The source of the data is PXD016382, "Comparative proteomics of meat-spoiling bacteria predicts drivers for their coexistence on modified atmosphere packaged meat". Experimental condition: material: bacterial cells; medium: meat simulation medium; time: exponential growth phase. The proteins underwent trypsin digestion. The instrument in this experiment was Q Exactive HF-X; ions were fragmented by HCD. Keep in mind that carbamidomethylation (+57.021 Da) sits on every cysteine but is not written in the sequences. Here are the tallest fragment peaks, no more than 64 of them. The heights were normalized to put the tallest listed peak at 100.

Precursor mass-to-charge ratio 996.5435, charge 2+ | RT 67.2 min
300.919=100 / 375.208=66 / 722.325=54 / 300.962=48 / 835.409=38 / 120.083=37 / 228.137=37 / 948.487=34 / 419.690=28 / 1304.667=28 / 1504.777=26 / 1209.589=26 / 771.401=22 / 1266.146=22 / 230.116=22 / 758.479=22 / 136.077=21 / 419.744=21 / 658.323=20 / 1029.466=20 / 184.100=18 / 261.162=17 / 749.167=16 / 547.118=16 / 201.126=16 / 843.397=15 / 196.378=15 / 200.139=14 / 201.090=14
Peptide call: LFNISLDQLILGDDIM[Oxidation]R (prob. 90%)
Mods: oxidation on M16
Monoisotopic mass: 1991.0398 Da
Mass error: +16.4 ppm
Share of listed intensity explained: 39%
Bond coverage: 7 of 16
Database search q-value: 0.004
Organism: Carnobacterium maltaromaticum
Stretches of unproven order: L1-F2, S5-L6, D7-L9, G12-R17
Fragment ions: 120.083 Imm-F; 261.162 b2; 375.208 b3; 658.323 y6-CH4SO; 722.325 y6; 835.409 y7; 948.487 y8; 1304.667 y11; 1504.777 y13